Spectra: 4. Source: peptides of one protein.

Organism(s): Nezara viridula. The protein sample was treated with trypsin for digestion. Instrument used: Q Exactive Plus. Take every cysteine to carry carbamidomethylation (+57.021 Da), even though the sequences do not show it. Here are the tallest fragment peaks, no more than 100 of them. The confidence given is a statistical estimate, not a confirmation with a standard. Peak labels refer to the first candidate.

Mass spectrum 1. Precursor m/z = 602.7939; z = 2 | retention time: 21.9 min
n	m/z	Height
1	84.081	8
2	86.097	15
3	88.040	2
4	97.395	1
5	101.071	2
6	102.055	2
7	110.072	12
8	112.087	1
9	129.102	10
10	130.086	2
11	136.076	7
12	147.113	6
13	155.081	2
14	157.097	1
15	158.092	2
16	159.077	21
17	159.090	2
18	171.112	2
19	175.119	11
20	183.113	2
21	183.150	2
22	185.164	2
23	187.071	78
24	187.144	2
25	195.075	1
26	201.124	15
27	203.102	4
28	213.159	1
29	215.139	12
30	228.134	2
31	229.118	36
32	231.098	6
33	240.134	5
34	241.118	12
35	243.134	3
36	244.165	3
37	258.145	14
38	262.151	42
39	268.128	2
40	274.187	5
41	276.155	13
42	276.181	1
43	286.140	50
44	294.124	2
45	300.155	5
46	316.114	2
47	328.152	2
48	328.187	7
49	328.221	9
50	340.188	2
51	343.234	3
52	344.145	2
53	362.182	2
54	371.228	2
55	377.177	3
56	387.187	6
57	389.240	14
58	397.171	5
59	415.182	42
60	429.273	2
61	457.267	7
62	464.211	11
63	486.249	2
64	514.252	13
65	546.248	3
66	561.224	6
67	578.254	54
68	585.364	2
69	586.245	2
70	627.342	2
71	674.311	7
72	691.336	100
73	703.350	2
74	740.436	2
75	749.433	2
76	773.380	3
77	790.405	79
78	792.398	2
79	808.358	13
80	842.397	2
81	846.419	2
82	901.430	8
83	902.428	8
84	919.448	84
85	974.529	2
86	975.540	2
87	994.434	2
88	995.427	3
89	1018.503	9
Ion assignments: 175.12 is y1+ +R, 262.15 is y2+ +S, 377.18 is y3+ +D, 464.21 is y4+ +S, 578.25 is y5+ +N, 691.34 is y6+ +L, 790.41 is y7+ +V, 919.45 is y8+ +E, 187.07 is b2+ +DA, 286.14 is b3+ +V, 415.18 is b4+ +E, 514.25 is b5+ +V, 158.09 is y1-NH3+, 561.22 is y5-NH3+, 674.31 is y6-NH3+, 773.38 is y7-NH3+, 901.43 is y8-H2O+, 902.43 is y8-NH3+, 268.13 is b3-H2O+, 397.17 is b4-H2O+, 88.04 is a1+, 159.08 is a2+, 258.15 is a3+, 387.19 is a4+, 171.11 is internal-AV, 185.16 is internal-VL-CO, 201.12 is internal-VE-CO, 213.16 is internal-VL, 228.13 is internal-LN, 229.12 is internal-VE, 300.16 is internal-AVE, 328.19 is internal-VEV, 86.10 is Imm-L/I, 102.06 is Imm-E, 112.09 is Imm-R-NH3
Possible peptides:
- DAVEVLNSDSR | high

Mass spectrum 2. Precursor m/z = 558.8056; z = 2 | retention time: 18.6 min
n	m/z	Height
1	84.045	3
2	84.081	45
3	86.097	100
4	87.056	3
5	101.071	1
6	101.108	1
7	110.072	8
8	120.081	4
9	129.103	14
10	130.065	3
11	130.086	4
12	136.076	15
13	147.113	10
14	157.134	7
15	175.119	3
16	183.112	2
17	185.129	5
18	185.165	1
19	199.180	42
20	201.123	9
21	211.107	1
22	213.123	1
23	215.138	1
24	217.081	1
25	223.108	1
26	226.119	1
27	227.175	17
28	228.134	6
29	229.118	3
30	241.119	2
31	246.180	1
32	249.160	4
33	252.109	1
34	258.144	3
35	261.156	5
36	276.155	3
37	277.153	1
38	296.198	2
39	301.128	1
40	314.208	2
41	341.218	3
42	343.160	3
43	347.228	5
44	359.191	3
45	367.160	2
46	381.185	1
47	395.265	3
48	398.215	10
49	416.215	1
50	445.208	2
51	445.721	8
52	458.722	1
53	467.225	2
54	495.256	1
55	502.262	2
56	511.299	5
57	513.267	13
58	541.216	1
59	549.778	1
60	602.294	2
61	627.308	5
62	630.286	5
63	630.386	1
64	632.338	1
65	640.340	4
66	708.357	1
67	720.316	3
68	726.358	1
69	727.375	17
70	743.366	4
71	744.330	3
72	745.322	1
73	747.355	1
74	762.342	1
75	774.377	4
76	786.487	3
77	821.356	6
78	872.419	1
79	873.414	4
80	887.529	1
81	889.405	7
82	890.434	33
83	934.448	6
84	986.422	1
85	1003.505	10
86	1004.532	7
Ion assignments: 147.11 is y1+ +K, 261.16 is y2+ +N, 398.22 is y3+ +H, 511.30 is y4+ +L, 640.34 is y5+ +E, 727.38 is y6+ +S, 890.43 is y7+ +Y, 445.72 is y7++, 502.26 is y8++ +L, 227.18 is b2+ +IL, 129.10 is y1-H2O+, 130.09 is y1-NH3+, 381.19 is y3-NH3+, 872.42 is y7-H2O+, 873.41 is y7-NH3+, 199.18 is a2+, 217.08 is internal-SE, 249.16 is internal-LY-CO, 252.11 is internal-HN, 277.15 is internal-LY, 467.23 is internal-SELH, 84.05 is Imm-E-H2O, 84.08 is Imm-K-NH3, 86.10 is Imm-L/I, 87.06 is Imm-N, 101.11 is Imm-K, 110.07 is Imm-H, 136.08 is Imm-Y
Possible peptides:
- ILYSELHNK | high
Probably mixed in: INDFNPGPDK [z=2] - 228.13 is b2+, 343.16 is b3+, 359.19 is y3+, 416.22 is y4+, 513.27 is y5+, 627.31 is y6+, 774.38 is y7+, 889.41 is y8+

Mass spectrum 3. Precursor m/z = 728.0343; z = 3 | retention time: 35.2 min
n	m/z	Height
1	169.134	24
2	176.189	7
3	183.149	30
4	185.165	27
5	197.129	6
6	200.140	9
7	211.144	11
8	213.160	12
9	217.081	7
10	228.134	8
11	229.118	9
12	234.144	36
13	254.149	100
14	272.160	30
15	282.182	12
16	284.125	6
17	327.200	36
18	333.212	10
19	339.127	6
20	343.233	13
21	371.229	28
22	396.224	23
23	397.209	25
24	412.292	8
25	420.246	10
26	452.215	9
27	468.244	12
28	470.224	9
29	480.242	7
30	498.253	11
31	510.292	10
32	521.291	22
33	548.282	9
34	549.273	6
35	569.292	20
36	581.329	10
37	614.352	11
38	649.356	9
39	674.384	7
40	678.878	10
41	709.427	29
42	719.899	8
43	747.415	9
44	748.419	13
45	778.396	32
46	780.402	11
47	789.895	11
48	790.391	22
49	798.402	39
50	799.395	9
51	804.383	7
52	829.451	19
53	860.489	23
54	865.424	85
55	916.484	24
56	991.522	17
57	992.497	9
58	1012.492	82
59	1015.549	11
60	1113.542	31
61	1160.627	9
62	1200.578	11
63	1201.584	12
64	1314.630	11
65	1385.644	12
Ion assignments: 234.14 is y2+ +SK, 333.21 is y3+ +V, 420.25 is y4+ +S, 521.29 is y5+ +T, 649.36 is y6+ +Q, 778.40 is y7+ +E, 865.42 is y8+ +S, 1012.49 is y9+ +F, 1113.54 is y10+ +T, 1200.58 is y11+ +S, 1314.63 is y12+ +N, 1385.64 is y13+ +A, 798.40 is y15++ +PL, 272.16 is b3+ +ASL, 371.23 is b4+ +V, 789.90 is y15-NH3++, 254.15 is b3-H2O+, 569.29 is b6-H2O+, 343.23 is a4+, 183.15 is internal-PL-CO, 211.14 is internal-PL, 217.08 is internal-SE, 282.18 is internal-PLA, 396.22 is internal-PLAN, 1201.58 is y11+ 13C
Possible peptides:
- ASLVSEPLANSTFSEQTSVSK | high
Probably mixed in: IVNIVSGALNNAAAK [z=2] - 213.16 is b2+, 327.20 is b3+, 829.45 is y9+, 916.48 is y10+, 1015.55 is y11+

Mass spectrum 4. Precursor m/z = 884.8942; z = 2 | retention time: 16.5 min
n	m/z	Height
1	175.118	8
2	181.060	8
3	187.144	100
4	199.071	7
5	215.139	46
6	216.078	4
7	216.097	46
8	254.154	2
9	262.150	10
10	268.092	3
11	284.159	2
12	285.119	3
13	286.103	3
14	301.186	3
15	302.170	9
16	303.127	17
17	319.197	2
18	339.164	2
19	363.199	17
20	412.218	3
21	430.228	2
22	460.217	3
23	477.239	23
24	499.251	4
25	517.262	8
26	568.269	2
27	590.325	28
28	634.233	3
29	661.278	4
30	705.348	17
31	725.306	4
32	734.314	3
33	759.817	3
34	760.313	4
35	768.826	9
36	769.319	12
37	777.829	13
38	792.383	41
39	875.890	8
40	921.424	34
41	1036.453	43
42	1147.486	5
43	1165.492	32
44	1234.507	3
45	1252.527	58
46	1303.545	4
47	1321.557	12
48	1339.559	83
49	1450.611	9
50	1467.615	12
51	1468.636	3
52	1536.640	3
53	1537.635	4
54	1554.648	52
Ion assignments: 175.12 is y1+ +R, 262.15 is y2+ +S, 363.20 is y3+ +T, 477.24 is y4+ +N, 590.33 is y5+ +L, 705.35 is y6+ +D, 792.38 is y7+ +S, 921.42 is y8+ +E, 1036.45 is y9+ +D, 1165.49 is y10+ +E, 1252.53 is y11+ +S, 1339.56 is y12+ +S, 1467.62 is y13+ +Q, 734.31 is y13++, 1554.65 is y14+ +S, 777.83 is y14++, 215.14 is b2+ +TI, 302.17 is b3+ +S, 430.23 is b4+ +Q, 517.26 is b5+ +S, 460.22 is y4-NH3+, 1147.49 is y10-H2O+, 1234.51 is y11-H2O+, 1321.56 is y12-H2O+, 661.28 is y12-H2O++, 725.31 is y13-H2O++, 1536.64 is y14-H2O+, 1537.64 is y14-NH3+, 768.83 is y14-H2O++, 769.32 is y14-NH3++, 284.16 is b3-H2O+, 412.22 is b4-H2O+, 499.25 is b5-H2O+, 187.14 is a2+, 875.89 is parent-H2O++, 216.10 is internal-SQ, 285.12 is internal-SQS-H2O, 303.13 is internal-SQS
Possible peptides:
- TISQSSEDESDLNTSR | high

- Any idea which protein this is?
  LEM domain-containing protein (NEZAVI_LOCUS1404, A0A9P0E5D8).

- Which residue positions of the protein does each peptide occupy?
  TISQSSEDESDLNTSR (62-77), ASLVSEPLANSTFSEQTSVSK (102-122), ILYSELHNK (390-398), DAVEVLNSDSR (562-572).

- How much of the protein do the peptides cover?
  8% coverage, from 57 of 735 residues.